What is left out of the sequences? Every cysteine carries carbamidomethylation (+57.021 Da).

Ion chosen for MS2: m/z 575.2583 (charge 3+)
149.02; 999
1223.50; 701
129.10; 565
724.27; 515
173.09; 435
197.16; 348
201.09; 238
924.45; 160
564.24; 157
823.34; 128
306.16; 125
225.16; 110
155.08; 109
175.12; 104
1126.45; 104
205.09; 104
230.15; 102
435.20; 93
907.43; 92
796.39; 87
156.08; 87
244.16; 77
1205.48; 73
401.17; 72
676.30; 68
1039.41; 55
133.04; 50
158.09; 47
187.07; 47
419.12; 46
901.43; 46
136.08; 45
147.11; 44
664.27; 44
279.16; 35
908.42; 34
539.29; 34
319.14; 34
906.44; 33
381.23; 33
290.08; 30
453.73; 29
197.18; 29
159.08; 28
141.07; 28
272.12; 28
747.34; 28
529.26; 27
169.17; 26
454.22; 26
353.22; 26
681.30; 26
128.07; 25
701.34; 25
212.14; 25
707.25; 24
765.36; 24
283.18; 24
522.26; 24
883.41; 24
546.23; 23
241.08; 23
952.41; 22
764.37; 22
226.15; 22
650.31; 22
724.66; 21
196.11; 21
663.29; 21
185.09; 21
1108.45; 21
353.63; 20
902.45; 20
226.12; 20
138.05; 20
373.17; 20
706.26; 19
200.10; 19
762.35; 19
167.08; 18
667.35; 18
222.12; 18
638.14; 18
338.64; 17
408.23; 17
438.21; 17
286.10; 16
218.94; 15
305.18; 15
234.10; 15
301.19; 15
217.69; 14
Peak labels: 133.04 is imm C(cam); 158.09 is y1-NH3; 167.08 is internal PS-H2O; 173.09 is a2; 175.12 is y1; 185.09 is internal PS; 201.09 is b2; 212.14 is internal TK-H2O; 226.15 is internal KP; 230.15 is internal TK; 272.12 is b3; 283.18 is internal ATK-H2O; 290.08 is internal CE; 301.19 is internal ATK; 306.16 is y2; 353.63 is y5-H2O^2; 373.17 is b4; 401.17 is internal PSSE; 419.12 is internal CEE; 435.20 is y3; 546.23 is y4-H2O; 564.24 is y4; 676.30 is y11^2; 706.26 is y5-H2O; 707.25 is y5-NH3; 724.27 is y5; 762.35 is y13^2; 823.34 is y6; 883.41 is b9-H2O; 901.43 is b9; 1039.41 is y8; 1108.45 is y9-H2O; 1126.45 is y9; 1205.48 is y10-H2O; 1223.50 is y10
Ranked matches:
1. AEATKPSSEVCEEMR: secure, 99%
Modified residues: only the fixed ones; Molecular formula: C68H114N20O28S2; Calculated mass: 1722.7553 Da; Precursor mass error: -1.3 ppm; Matched intensity: 47%; Bonds covered: 12 of 14; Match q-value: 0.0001; Protein: Ankycorbin (Rai14, Q5U312)

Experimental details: The sample comes from Rattus norvegicus. Conditions of this sample: material: bone marrow mesenchymal stem cells (lysate); pull-down: IgG control; extract: immunoprecipitate. Protein cleavage by trypsin. Acquisition was done on Q Exactive. These are deconvoluted peaks, so an ion of higher charge, the precursor included, can appear at its 1+ m/z.